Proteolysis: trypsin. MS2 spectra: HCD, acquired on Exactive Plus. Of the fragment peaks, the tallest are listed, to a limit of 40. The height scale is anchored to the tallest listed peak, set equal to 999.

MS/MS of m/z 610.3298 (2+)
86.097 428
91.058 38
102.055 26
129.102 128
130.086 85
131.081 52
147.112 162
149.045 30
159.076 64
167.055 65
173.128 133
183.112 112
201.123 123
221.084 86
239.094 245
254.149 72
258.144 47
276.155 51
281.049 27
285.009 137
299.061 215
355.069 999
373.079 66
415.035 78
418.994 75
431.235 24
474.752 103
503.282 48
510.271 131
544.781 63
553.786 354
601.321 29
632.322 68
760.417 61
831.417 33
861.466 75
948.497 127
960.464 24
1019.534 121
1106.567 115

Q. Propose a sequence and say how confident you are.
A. {"ISASTKENLEK": "99%"}

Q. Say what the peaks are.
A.
86.097,immonium L/I
553.786,y10^2+
147.112,y1
173.128,a2
510.271,y9^2+
129.102,y1-H2O
948.497,y8
201.123,b2
1019.534,y9
1106.567,y10
183.112,b2-H2O
474.752,y8^2+
130.086,y1-NH3
861.466,y7
254.149,b3-H2O
632.322,y5
159.076,int(SA)
544.781,y10-H2O^2+
760.417,y6
131.081,int(SA-CO)
276.155,y2
503.282,y4
258.144,y2-H2O
831.417,b8
601.321,prec-H2O^2+
102.055,immonium E
431.235,y7^2+

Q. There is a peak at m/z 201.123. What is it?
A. The m/z 201.123 peak is b2, meaning the first 2 residues (IS), charge 1+.

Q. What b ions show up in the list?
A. b2 and b8.